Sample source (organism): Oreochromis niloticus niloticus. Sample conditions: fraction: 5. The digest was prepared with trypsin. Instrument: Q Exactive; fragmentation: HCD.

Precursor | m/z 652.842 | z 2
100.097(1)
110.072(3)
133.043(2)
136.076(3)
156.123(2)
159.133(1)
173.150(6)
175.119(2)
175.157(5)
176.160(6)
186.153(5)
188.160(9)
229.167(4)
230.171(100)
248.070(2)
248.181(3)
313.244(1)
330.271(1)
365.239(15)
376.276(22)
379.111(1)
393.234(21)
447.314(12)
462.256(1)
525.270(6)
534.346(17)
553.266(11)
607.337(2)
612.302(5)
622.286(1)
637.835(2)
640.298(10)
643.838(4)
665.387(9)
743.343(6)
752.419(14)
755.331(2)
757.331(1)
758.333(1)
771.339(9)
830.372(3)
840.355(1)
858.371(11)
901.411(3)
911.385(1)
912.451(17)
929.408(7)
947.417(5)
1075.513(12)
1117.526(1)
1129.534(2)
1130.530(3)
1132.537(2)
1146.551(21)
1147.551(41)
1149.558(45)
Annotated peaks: y1+ (376.276), y2+ (447.314), y3+ (534.346), y4+ (665.387), y5+ (752.419), y6+ (912.451), b1+ (393.234), b2+ (553.266), b3+ (640.298), b4+ (771.339), b5+ (858.371), b6+ (929.408), b3-H2O+ (622.286), b5-H2O+ (840.355), a1+ (365.239), a2+ (525.270), a3+ (612.302), a4+ (743.343), a5+ (830.372), a6+ (901.411), parent-H2O++ (643.838), int C[Carbamidomethyl]SM (379.111), imm. C(cam) (133.043), imm. Y (136.076), tag ion (230.171)
Best hit: [TMT6plex]-YC[Carbamidomethyl]SMSAK[TMT6plex] (secure)
Modifications: a TMT 6/10/11-plex tag on the N-terminus, carbamidomethylation on C2 and a TMT 6/10/11-plex tag on K7 | Monoisotopic mass: 1303.6670 Da | Matched intensity: 62% | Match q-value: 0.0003 | Protein match: Protein S100 (s100a10b, I3JGI1) | Residues: 88-94 | Neutral mass: 1303.669 Da | Order taken from the database: none